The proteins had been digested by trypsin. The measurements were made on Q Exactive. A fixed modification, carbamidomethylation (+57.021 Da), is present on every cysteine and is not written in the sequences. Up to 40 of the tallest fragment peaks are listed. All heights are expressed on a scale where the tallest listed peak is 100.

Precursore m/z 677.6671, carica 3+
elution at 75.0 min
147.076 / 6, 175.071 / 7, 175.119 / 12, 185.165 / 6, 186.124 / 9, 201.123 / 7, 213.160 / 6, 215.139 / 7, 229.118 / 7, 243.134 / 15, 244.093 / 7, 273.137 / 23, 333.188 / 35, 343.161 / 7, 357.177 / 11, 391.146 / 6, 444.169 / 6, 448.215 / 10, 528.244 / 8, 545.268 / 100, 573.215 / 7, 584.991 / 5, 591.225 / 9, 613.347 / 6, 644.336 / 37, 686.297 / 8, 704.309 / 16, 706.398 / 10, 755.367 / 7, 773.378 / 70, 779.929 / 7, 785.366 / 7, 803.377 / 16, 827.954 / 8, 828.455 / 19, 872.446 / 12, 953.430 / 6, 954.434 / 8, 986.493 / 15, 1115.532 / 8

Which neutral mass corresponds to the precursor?
2029.979 Da, found by subtracting 1.00728 from the m/z and multiplying the difference by 3.

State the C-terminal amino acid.
Arginine, i.e. R.

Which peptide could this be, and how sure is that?
SSDTAELVLENVEVPDSAR (prob. 0.99)

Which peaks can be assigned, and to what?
[(175.12, "y1"), (333.19, "y3"), (448.22, "y4"), (545.27, "y5"), (273.14, "y5++"), (644.34, "y6"), (773.38, "y7"), (872.45, "y8"), (986.49, "y9"), (1115.53, "y10"), (175.07, "b2"), (391.15, "b4"), (591.23, "b6"), (704.31, "b7"), (803.38, "b8"), (528.24, "y5-NH3"), (755.37, "y7-H2O"), (444.17, "b5-H2O"), (573.22, "b6-H2O"), (686.30, "b7-H2O"), (785.37, "b8-H2O"), (147.08, "a2"), (185.17, "int LV-CO"), (201.12, "int VE-CO"), (213.16, "int LV"), (215.14, "int EL-CO"), (229.12, "int VE"), (243.13, "int EL"), (244.09, "int EN"), (343.16, "int ENV"), (357.18, "int LEN")]

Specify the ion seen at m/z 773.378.
m/z 773.378, ion y7, the last 7 residues (EVPDSAR), charge 1+.